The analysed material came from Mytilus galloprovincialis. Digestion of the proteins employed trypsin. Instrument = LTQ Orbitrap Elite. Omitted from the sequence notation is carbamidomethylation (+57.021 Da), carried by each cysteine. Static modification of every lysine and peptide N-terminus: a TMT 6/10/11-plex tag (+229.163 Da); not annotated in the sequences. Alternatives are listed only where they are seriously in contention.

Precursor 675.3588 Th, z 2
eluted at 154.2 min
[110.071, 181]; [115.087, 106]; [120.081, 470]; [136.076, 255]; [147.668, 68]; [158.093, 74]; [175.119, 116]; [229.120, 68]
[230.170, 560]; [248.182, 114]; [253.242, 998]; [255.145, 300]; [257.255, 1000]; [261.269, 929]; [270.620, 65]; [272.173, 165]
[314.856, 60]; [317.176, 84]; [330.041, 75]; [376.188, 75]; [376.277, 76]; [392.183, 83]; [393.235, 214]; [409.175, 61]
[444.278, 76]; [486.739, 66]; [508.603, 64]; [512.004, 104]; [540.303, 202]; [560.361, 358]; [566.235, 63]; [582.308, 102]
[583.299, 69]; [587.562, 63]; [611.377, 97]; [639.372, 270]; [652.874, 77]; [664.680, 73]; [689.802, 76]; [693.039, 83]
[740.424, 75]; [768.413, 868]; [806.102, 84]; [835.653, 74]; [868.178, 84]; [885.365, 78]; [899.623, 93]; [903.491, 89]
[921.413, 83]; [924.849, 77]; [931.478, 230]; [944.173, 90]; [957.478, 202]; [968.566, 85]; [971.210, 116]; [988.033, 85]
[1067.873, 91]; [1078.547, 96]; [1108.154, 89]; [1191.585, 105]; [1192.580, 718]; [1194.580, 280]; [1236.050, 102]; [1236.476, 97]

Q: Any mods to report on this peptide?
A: Nope.

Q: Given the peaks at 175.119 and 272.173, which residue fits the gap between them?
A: The residue mass of proline (P) is 97.053, which matches the gap of 97.054.

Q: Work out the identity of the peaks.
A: y1+ +R = 175.12 | y2+ +P = 272.17 | y4+ +YF = 582.31 | y7+ +FVE = 957.48 | b1+ +Y = 393.24 | b2+ +F = 540.30 | b3+ +V = 639.37 | b4+ +E = 768.41 | b5+ +Y = 931.48 | b6+ +F = 1078.55 | y1-NH3+ = 158.09 | y2-NH3+ = 255.15 | a3+ = 611.38 | a4+ = 740.42 | internal-FVE = 376.19 | internal-VEY = 392.18 | Imm-F = 120.08 | Imm-Y = 136.08 | whole tag = 230.17

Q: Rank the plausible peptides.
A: {"YFVEYFPR": 0.99}

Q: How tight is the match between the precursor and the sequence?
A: Theoretical m/z = 675.3582, thus error = +0.9 ppm.

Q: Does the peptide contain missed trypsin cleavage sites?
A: Count: 0.

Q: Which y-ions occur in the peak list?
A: y1, y2, y4 and y7.

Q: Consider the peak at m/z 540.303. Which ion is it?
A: It is b2+ at m/z 540.303: the first 2 residues (YF), charge 1+.